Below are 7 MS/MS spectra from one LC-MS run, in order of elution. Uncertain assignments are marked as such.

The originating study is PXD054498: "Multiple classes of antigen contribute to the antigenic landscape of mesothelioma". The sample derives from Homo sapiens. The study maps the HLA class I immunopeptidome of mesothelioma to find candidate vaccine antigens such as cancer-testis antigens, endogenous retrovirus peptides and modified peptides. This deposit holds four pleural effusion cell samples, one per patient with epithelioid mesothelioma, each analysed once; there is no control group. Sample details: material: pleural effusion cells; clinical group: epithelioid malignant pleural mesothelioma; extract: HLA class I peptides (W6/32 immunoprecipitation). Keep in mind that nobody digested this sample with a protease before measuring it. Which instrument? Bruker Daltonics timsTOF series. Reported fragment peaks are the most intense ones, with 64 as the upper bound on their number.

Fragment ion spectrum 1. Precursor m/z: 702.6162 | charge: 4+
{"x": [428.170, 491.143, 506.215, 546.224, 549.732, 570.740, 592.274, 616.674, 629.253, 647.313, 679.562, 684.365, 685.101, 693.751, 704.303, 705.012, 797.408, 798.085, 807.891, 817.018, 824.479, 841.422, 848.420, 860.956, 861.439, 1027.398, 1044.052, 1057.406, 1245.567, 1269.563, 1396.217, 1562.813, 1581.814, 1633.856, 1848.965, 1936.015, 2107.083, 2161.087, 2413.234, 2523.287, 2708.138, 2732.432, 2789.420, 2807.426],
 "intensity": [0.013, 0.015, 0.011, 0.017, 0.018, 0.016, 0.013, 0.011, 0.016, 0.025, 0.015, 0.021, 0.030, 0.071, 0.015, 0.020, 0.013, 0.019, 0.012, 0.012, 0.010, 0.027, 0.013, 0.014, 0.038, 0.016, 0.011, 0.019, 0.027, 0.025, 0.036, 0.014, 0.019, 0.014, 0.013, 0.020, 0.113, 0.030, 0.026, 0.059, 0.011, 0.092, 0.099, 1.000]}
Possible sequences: no peptide assigned

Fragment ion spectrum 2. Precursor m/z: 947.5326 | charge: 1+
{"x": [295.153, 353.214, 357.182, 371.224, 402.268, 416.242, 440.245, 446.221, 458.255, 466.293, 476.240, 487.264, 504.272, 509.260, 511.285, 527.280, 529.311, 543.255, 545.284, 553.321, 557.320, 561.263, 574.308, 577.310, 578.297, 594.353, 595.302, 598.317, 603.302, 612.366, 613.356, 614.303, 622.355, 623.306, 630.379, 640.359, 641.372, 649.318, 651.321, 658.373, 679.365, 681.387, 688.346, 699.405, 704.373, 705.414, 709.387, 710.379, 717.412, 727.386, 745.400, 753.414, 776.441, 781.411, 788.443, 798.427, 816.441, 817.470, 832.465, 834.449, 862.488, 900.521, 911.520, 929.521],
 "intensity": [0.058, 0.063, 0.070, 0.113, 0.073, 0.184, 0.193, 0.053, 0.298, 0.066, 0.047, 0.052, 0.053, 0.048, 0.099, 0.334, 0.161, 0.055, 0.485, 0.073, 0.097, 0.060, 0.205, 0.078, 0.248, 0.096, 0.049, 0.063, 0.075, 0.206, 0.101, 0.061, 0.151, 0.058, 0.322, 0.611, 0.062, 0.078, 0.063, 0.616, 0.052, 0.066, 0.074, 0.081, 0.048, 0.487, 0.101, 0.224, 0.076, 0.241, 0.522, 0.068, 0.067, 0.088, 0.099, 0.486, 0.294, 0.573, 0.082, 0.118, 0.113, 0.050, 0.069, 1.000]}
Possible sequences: {"ELKSSISAL": "98%"}
Elemental formula: C41H74N10O15; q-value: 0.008; From protein: Dedicator of cytokinesis protein 7 (DOCK7, Q96N67); Species: Homo sapiens
Peak assignments:
371.224: b(3)+
416.242: int. LKSS
440.245: b(4)-H2O+
458.255: b(4)+
527.280: b(5)-H2O+
545.284: b(5)+
577.310: y(6)+
630.379: a(6)+
640.359: b(6)-H2O+
641.372: b(6)-H2O+ M+1
658.373: b(6)+
705.414: y(7)+
717.412: a(7)+
727.386: b(7)-H2O+
745.400: b(7)+
788.443: a(8)+
798.427: b(8)-H2O+
816.441: b(8)+
929.521: prec-H2O+

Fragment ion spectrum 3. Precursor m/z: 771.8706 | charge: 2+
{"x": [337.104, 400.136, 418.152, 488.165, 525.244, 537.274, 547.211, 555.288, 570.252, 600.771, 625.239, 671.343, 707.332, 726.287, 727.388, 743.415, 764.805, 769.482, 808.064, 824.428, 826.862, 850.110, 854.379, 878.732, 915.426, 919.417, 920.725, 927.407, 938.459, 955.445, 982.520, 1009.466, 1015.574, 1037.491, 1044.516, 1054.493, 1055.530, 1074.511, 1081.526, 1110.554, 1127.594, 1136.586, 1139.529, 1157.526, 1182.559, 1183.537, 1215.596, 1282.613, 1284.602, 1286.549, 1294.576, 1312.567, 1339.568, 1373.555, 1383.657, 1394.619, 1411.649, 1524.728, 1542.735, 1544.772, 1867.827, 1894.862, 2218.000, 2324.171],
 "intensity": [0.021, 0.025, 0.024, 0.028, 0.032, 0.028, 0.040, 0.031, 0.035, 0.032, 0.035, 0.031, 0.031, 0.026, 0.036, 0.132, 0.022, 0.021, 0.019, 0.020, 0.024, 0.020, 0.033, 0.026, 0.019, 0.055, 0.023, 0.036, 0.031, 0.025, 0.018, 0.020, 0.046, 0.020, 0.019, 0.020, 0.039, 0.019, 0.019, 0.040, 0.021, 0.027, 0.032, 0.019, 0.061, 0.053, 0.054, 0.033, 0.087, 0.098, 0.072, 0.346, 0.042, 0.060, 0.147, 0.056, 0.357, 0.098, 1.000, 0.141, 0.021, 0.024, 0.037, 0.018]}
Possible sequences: {"[+42.0106]-MENAHTKTVEEVL": "98%"}
Elemental formula: C65H107N17O24S; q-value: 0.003; From protein: Sarcoplasmic/endoplasmic reticulum calcium ATPase 2 (ATP2A2, P16615); Species: Homo sapiens
Peak assignments:
555.288: y(10)-NH3++
625.239: b(5)+
726.287: b(6)+
854.379: b(7)+
1054.493: b(9)+
1183.537: b(10)+
1294.576: b(11)-H2O+
1312.567: b(11)+
1383.657: a(12)+
1394.619: b(12)-NH3+
1411.649: b(12)+
1542.735: prec+

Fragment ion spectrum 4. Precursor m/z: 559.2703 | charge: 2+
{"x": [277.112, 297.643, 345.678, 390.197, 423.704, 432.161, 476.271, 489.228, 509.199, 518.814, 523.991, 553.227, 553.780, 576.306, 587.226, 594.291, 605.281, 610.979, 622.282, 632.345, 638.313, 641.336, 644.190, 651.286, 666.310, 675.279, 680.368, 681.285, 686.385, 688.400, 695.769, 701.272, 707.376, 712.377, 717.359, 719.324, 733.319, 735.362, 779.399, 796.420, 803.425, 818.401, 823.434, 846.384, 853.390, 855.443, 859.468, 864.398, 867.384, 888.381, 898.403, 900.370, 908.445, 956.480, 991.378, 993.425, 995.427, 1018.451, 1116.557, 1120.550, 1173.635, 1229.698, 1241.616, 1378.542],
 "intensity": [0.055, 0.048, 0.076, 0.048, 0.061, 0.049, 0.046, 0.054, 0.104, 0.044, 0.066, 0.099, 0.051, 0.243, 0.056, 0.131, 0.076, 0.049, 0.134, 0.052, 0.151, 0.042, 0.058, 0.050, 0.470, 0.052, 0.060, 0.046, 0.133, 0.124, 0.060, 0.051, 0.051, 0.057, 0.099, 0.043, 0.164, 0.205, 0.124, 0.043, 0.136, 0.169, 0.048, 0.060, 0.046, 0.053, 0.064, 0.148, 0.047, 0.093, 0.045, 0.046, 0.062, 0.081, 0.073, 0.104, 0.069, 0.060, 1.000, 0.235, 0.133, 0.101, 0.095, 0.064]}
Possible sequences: unassigned

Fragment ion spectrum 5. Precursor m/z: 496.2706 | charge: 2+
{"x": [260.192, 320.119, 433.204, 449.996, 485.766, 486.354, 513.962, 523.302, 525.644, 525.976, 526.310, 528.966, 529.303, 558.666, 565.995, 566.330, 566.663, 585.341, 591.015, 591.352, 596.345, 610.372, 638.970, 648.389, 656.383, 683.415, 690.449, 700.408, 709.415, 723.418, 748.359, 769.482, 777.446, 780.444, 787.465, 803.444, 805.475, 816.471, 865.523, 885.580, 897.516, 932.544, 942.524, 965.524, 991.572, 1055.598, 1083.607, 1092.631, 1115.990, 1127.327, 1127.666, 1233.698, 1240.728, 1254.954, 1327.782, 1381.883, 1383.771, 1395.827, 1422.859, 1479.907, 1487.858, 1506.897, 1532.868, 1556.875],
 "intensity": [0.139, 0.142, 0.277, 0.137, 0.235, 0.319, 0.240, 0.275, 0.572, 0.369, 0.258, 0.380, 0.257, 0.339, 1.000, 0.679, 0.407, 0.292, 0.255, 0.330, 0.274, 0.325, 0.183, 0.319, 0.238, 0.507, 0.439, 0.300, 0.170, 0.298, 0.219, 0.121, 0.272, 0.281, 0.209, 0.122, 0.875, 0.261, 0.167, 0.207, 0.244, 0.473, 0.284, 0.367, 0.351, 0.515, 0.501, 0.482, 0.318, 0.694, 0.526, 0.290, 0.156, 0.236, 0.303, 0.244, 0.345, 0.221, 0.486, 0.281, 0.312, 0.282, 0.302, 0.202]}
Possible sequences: unidentified

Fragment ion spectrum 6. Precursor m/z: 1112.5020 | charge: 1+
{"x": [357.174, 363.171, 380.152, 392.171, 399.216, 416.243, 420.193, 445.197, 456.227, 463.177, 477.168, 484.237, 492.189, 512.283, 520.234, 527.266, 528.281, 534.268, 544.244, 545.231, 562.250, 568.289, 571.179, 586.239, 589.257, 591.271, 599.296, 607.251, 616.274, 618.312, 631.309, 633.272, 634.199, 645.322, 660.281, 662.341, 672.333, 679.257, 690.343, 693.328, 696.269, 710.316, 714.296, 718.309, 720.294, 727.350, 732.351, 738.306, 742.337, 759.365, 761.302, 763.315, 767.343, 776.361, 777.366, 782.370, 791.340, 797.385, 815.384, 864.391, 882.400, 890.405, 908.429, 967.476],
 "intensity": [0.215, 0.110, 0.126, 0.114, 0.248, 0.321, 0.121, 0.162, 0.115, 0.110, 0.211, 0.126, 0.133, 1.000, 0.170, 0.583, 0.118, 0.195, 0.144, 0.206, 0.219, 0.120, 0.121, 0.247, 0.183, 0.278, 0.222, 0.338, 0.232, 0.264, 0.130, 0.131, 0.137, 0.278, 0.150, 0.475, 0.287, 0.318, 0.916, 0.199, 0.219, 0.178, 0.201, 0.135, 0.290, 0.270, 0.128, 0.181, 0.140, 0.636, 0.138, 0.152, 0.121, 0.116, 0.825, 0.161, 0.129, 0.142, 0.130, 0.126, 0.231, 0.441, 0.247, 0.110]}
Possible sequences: {"AVLDQYSMW": "95%"}
Elemental formula: C51H73N11O15S; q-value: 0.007; From protein: Ubiquitin carboxyl-terminal hydrolase MINDY-3 (MINDY3, Q9H8M7); Species: Homo sapiens
Peak assignments:
357.174: int. LDQ
399.216: b(4)+
520.234: int. LDQY
527.266: b(5)+
586.239: y(4)+
662.341: a(6)+
672.333: b(6)-H2O+
690.343: b(6)+
696.269: y(5)-H2O+
714.296: y(5)+
759.365: b(7)-H2O+
777.366: b(7)+
890.405: b(8)-H2O+
908.429: b(8)+

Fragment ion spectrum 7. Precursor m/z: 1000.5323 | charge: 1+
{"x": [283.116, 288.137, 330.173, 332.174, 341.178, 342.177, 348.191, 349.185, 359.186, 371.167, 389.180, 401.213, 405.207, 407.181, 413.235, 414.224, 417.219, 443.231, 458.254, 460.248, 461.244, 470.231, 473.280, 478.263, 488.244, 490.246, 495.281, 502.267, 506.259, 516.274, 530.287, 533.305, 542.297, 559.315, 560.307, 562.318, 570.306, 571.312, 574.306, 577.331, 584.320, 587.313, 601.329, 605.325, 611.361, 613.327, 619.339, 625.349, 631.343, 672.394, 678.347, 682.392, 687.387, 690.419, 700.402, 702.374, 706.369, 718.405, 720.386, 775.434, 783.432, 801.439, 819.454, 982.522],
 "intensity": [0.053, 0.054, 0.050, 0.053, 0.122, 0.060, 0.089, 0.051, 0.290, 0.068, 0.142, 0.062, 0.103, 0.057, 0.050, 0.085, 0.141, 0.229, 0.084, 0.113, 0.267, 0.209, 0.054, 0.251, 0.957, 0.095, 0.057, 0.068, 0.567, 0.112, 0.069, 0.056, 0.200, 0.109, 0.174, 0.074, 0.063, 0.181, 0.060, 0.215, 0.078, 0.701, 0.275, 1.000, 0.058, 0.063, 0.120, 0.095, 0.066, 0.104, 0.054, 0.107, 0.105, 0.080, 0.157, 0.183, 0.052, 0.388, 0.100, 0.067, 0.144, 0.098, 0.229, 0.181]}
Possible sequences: {"SAVTFVLTY": "95%"}
Elemental formula: C48H73N9O14; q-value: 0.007; From protein: SH2 domain-containing protein 2A (SH2D2A, Q9NP31); Species: Homo sapiens
Peak assignments:
330.173: int. VTF-H2O
341.178: b(4)-H2O+
342.177: b(4)-H2O+ M+1
348.191: int. VTF
359.186: b(4)+
478.263: a(5)+
488.244: b(5)-H2O+
495.281: y(4)+
506.259: b(5)+
577.331: a(6)+
587.313: b(6)-H2O+
605.325: b(6)+
690.419: a(7)+
700.402: b(7)-H2O+
718.405: b(7)+
801.439: b(8)-H2O+
819.454: b(8)+
982.522: prec-H2O+